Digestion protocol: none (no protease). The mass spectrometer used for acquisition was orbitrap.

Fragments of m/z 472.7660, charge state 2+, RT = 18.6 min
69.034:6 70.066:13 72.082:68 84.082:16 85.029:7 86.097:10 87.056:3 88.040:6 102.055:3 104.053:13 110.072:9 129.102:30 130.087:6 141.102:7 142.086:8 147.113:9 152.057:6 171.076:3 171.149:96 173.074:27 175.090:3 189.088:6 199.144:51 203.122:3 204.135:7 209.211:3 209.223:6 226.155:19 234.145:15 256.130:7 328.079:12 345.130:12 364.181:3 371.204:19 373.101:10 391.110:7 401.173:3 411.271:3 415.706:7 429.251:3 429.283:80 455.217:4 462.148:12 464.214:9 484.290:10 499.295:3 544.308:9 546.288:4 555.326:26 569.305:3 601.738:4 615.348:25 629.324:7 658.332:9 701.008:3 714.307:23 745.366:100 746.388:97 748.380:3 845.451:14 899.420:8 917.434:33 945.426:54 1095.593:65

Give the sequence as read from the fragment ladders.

The uncharged mass of the precursor at m/z 472.7660 (2+) is 943.517 Da.

y series from the C-terminal end, starting value H2O + H+ (19.018):
y1 147.113: +128.095 = K
y2 204.135: +57.022 = G
y4 429.283: +225.148 = a gap (could be K + P, in either order)
y5 544.308: +115.025 = D
y6 615.348: +71.040 = A
y7 746.388: +131.040 = M
y8 845.451: +99.063 = V
Between the last y ion and the whole peptide (MH+): 99.07 = V

Partial sequence: VVMAD{225.148}GK.

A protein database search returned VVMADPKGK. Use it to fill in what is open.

225.148 Da is PK, whose residues add up to 225.148.
Peptide mass: 943.516 Da (calculated).

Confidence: 0.99
Annotation:
147.113 → y1
204.135 → y2
429.283 → y4
544.308 → y5
615.348 → y6
746.388 → y7
845.451 → y8
199.144 → b2
371.204 → b7^2
129.102 → y1-H2O
130.087 → y1-NH3
411.271 → y4-H2O
171.149 → a2
226.155 → PK internal
70.066 → imm(P)
72.082 → imm(V)
84.082 → imm(K-NH3)
88.040 → imm(D)
104.053 → imm(M)